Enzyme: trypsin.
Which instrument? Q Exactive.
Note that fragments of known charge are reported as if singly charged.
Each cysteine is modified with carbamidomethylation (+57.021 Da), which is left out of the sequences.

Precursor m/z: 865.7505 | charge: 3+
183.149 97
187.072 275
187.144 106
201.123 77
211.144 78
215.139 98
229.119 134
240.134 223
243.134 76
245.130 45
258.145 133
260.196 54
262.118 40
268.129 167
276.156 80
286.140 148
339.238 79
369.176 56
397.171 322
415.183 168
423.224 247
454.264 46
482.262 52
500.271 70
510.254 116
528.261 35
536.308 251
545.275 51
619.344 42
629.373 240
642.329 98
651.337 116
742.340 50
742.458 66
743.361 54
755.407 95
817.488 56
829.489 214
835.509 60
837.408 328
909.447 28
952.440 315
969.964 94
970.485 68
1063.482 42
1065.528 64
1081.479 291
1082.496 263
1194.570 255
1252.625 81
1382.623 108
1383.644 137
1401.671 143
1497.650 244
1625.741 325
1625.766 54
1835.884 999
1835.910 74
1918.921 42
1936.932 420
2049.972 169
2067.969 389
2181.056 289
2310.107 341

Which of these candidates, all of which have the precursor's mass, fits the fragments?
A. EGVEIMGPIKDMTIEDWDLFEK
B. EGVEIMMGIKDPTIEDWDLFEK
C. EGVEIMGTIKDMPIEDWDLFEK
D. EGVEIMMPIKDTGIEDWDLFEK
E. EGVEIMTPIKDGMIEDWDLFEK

The answer is E. Per candidate, the matched b and y ions number 17 for A, 17 for B, 17 for C, 17 for D and 22 for E.

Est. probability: 99%
Interpreted peaks:
1835.884: y(15)
1936.932: y(16)
2067.969: y(17)
2310.107: y(19)
837.408: y(6)
1625.741: y(13)
397.171: b(4)-H2O
952.440: y(7)
1081.479: y(8)
2181.056: y(18)
187.072: b(2)
1194.570: y(9)
536.308: y(4)
423.224: y(3)
1497.650: y(12)
2049.972: y(17)-H2O
415.183: b(4)
268.129: b(3)-H2O
286.140: b(3)
1401.671: b(13)
1383.644: b(13)-H2O
229.119: internal VE
258.145: a(3)
510.254: b(5)-H2O
651.337: y(5)
1382.623: y(11)
215.139: internal EI-CO
642.329: internal PIKDGM
183.149: internal PI-CO
1252.625: b(12)-H2O
276.156: y(2)
339.238: internal PIK
211.144: internal PI
201.123: internal VE-CO
243.134: internal EI
500.271: a(5)
970.485: b(9)
1625.766: b(15)-H2O
742.340: b(7)-H2O
454.264: internal PIKD
245.130: internal IM
1918.921: y(16)-H2O
1063.482: y(8)-H2O
528.261: b(5)
909.447: y(15)-H2O(2+)